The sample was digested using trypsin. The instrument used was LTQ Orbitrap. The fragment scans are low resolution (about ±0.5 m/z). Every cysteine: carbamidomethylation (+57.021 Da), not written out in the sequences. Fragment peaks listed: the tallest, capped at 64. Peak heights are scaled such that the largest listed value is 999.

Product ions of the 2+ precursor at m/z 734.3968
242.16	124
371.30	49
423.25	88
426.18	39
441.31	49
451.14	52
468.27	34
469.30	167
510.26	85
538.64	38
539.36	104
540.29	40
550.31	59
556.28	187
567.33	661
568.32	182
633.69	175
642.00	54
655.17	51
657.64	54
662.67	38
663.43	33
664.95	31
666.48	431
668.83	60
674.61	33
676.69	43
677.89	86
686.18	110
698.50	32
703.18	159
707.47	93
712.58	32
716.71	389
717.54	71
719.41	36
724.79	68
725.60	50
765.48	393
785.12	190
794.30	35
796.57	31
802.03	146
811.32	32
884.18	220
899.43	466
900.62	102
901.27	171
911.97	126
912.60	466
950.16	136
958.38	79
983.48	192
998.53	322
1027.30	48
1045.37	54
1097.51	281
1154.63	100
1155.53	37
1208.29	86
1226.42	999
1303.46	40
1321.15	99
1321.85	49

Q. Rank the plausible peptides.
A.
1. LQENAFVVGSYLK - 99%

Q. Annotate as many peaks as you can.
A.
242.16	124 b2
371.30	49 b3
423.25	88 y3
426.18	39 none
441.31	49 none
451.14	52 none
468.27	34 b4-NH3
469.30	167 none
510.26	85 y4
538.64	38 none
539.36	104 b5-NH3
540.29	40 b5-NH3 iso1
550.31	59 y5-NH3
556.28	187 b5
567.33	661 y5
568.32	182 y5 iso1
633.69	175 none
642.00	54 none
655.17	51 none
657.64	54 none
662.67	38 none
663.43	33 none
664.95	31 none
666.48	431 y6
668.83	60 none
674.61	33 none
676.69	43 none
677.89	86 y12²⁺
686.18	110 b6-NH3
698.50	32 none
703.18	159 b6
707.47	93 none
712.58	32 none
716.71	389 none
717.54	71 none
719.41	36 none
724.79	68 none
725.60	50 none
765.48	393 y7
785.12	190 none
794.30	35 none
796.57	31 none
802.03	146 none
811.32	32 none
884.18	220 none
899.43	466 none
900.62	102 none
901.27	171 b8
911.97	126 none
912.60	466 y8
950.16	136 none
958.38	79 b9
983.48	192 y9
998.53	322 none
1027.30	48 none
1045.37	54 b10
1097.51	281 y10
1154.63	100 none
1155.53	37 none
1208.29	86 none
1226.42	999 y11
1303.46	40 none
1321.15	99 none
1321.85	49 none